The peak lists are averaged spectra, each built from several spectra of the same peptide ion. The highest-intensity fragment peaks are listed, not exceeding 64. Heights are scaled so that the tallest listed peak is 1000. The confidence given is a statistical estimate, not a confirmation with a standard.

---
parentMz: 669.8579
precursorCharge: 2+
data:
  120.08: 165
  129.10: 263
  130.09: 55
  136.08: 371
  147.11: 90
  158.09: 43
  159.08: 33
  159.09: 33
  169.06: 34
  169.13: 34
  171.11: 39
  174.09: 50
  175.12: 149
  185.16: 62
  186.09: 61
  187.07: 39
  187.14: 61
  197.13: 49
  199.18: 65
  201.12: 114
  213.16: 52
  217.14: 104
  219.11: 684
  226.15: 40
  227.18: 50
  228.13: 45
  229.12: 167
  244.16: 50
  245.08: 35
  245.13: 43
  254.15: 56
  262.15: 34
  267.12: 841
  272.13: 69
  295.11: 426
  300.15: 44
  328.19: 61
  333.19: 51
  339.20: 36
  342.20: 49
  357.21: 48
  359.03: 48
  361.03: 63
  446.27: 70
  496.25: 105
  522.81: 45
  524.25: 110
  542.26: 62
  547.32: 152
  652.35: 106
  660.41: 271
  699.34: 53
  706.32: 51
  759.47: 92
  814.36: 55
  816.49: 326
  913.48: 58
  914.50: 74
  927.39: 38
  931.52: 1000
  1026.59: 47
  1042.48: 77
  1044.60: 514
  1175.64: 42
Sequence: YMIN(deam)GVLTLASR
Assignment confidence: confident, 99%
PTMs: deamidation on N4; Molecular formula: C59H99N15O18S; Theoretical neutral mass: 1337.7013 Da; Share of listed intensity explained: 63%; Bond coverage: 11 of 11; Organism: Escherichia coli
Fragment matches: 136.08 immonium Y | 158.09 y1-17 | 159.08 internal-AS | 175.12 y1 | 185.16 internal-VL-28 | 201.12 internal-IN(deam)-28 | 213.16 internal-VL | 217.14 internal-MI-28 | 229.12 internal-IN(deam) | 245.13 internal-MI | 262.15 y2 | 267.12 a2 | 272.13 internal-N(deam)GV | 295.11 b2 | 333.19 y3 | 446.27 y4 | 522.81 y10(2+) | 547.32 y5 | 660.41 y6 | 759.47 y7 | 816.49 y8 | 914.50 y9-17 | 931.52 y9 | 1026.59 y10-18 | 1044.60 y10 | 1175.64 y11

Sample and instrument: Material from Escherichia coli was analysed. Fragmentation | HCD.